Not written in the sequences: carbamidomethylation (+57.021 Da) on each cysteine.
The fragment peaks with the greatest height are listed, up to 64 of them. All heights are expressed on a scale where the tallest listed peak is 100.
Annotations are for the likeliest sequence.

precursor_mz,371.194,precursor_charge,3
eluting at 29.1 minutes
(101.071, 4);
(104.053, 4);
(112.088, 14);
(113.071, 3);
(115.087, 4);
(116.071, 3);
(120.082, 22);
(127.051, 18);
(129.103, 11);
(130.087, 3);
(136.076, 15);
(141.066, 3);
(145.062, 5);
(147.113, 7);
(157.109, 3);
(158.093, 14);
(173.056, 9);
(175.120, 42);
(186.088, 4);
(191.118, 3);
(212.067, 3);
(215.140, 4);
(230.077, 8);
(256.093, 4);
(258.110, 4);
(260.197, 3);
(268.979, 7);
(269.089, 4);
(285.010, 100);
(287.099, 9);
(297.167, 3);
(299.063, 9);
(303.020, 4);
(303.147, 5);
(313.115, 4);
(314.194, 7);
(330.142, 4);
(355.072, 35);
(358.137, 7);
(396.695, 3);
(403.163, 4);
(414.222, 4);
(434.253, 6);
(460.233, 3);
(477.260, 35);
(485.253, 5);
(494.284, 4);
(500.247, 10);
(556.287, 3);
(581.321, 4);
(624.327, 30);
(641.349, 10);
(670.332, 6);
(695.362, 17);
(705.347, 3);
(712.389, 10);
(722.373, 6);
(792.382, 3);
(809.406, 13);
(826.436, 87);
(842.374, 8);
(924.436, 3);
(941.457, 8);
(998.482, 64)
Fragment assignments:
175.12  y1 +R
494.28  y3 +YR
641.35  y4 +F
712.39  y5 +A
826.44  y6 +N
941.46  y7 +D
998.48  y8 +G
157.11  y1-H2O
158.09  y1-NH3
314.19  y2-NH3
477.26  y3-NH3
624.33  y4-NH3
695.36  y5-NH3
809.41  y6-NH3
924.44  y7-NH3
556.29  parent(2+)
145.06  int(GD-CO)
173.06  int(GD)
186.09  int(NA)
230.08  int(DN)
287.10  int(GDN)
358.14  int(GDNA)
112.09  imm(R-NH3)
120.08  imm(F)
136.08  imm(Y)
Matches:
- IGDNAFYRR	very high
Backbone bonds with an ion: 7 of 8; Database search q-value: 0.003; Observed mass: 1110.560 Da; Order not shown by the fragments: Y7-R8

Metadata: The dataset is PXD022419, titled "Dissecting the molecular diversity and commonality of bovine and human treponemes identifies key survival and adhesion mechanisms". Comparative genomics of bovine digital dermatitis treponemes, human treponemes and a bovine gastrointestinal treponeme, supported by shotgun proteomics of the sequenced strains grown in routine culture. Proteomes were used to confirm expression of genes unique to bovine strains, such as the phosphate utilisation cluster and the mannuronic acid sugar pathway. Sample details: material: cell pellet. Enzymatic digestion was performed using trypsin. Mass spectrometer used: Q Exactive.